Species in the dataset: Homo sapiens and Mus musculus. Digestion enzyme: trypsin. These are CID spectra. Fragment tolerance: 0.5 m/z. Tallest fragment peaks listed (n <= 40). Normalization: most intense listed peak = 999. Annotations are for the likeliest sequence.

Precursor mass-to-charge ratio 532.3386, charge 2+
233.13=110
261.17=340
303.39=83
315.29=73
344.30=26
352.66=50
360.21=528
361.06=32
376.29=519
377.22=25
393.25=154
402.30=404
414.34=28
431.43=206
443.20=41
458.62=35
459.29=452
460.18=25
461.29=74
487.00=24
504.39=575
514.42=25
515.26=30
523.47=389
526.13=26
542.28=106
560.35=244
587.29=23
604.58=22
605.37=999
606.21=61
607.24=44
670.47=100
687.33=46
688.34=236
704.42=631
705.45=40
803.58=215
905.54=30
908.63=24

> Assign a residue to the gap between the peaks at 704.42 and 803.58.
A difference of 99.16 is observed; it matches valine (V), residue mass 99.07.

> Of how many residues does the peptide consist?
7 amino acid residues.

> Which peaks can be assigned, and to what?
| m/z | ion |
|---|---|
| 376.29 | y1 |
| 504.39 | y2 |
| 605.37 | y3 |
| 704.42 | y4 |
| 352.66 | y4²⁺ |
| 803.58 | y5 |
| 402.30 | y5²⁺ |
| 261.17 | b2 |
| 360.21 | b3 |
| 459.29 | b4 |
| 560.35 | b5 |
| 688.34 | b6 |
| 587.29 | y3-H2O |
| 687.33 | y4-NH3 |
| 393.25 | y5-H2O²⁺ |
| 542.28 | b5-H2O |
| 670.47 | b6-H2O |
| 233.13 | a2 |
| 523.47 | parent-H2O²⁺ |
| 361.06 | b3 isotope |
| 377.22 | y1 isotope |
| 460.18 | b4 isotope |
| 606.21 | y3 isotope |
| 705.45 | y4 isotope |

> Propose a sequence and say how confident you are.
FLVVTQK(+229.16) - 99%

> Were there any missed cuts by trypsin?
None.

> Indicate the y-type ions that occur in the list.
y1, y2, y3, y4 and y5.

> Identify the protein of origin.
E3 ubiquitin-protein ligase HUWE1 (HUWE1, Q7Z6Z7, Homo sapiens), residues 1241 to 1247 (shared; other genes: 1).

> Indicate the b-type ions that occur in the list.
b2, b3, b4, b5 and b6.